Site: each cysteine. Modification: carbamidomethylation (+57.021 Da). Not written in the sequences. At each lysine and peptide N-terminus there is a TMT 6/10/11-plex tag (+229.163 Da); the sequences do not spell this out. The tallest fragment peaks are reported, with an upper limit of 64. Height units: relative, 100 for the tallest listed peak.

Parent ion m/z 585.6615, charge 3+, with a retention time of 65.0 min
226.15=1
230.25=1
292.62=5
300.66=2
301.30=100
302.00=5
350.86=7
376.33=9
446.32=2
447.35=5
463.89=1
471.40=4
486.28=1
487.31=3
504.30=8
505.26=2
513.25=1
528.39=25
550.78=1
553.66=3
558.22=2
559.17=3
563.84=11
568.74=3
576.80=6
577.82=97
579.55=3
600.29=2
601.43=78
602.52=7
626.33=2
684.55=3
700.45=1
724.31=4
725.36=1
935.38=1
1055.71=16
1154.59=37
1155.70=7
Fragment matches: 376.33 (y1 +K); 504.30 (y2 +Q); 601.43 (y3 +P); 301.30 (y3²⁺); 350.86 (y4²⁺ +V); 471.40 (b2 +LQ); 1055.71 (b7); 528.39 (b7²⁺); 1154.59 (b8 +V); 577.82 (b8²⁺); 487.31 (y2-NH3); 568.74 (b8-H2O²⁺); 505.26 (y2 isotope); 602.52 (y3 isotope); 1155.70 (b8 isotope)
Peptide call: LQPQDDEVPQK (confident, 99%)
Molecular formula: C71[13C]8H129N17[15N]2O25
Precursor mass error: +0.6 ppm
Bonds covered: 5 of 10
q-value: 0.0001
Protein: mRNA cap guanine-N(7) methyltransferase (Rnmt, Q9D0L8)
Location: 116-126
Precursor neutral mass: 1753.963 Da
Order not shown by the fragments: L1-Q2, P3-E7

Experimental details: Organism of origin: Mus musculus. The protein sample was treated with trypsin for digestion. The method of fragmentation was CID. Expect fragment mass errors of up to 0.5 m/z.